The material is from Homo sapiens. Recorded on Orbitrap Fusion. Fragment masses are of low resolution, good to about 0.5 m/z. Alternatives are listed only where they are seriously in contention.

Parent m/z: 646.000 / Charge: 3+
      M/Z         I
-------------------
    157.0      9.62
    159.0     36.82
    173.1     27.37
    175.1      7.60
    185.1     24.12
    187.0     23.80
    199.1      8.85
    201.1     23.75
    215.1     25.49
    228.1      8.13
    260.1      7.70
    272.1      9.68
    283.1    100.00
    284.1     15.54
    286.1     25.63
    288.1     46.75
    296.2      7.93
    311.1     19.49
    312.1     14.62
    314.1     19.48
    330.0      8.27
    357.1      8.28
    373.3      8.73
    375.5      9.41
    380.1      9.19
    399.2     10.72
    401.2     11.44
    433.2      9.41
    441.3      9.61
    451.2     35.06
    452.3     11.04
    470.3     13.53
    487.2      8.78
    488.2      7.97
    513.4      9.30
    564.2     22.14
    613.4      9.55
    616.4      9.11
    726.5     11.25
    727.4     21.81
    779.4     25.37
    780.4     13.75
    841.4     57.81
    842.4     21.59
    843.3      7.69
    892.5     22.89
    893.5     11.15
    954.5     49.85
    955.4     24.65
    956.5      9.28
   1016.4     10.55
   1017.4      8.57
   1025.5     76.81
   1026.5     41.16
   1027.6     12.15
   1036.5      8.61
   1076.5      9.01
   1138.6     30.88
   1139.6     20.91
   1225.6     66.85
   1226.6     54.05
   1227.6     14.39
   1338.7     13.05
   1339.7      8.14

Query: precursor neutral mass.
Subtract 1.00728 from the m/z and multiply the result by 3: 1934.978 Da.

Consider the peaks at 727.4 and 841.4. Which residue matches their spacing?
Gap 114.0: asparagine (N), residue mass 114.0.

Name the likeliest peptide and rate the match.
FYSAEISLALNYLHER(+10)
Conf.: 99%
Also possible: n/a

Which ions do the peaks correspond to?
185.1 (y1) | 283.1 (a2) | 296.2 (y2-18) | 311.1 (b2) | 314.1 (y2) | 380.1 (b3-18) | 433.2 (y3-18) | 451.2 (y3) | 452.3 (y3+i) | 513.4 (y8(2+)) | 564.2 (y4) | 613.4 (y10(2+)) | 727.4 (y5) | 841.4 (y6) | 842.4 (y6+i) | 954.5 (y7) | 955.4 (y7+i) | 1025.5 (y8) | 1026.5 (y8+i) | 1138.6 (y9) | 1139.6 (y9+i) | 1225.6 (y10) | 1226.6 (y10+i) | 1338.7 (y11) | 1339.7 (y11+i)

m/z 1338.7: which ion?
At m/z 1338.7: y11, corresponding to the last 11 residues (ISLALNYLHER), charge 1+.

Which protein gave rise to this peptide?
Protein kinase C iota type (PRKCI, P41743), residues 357 to 372.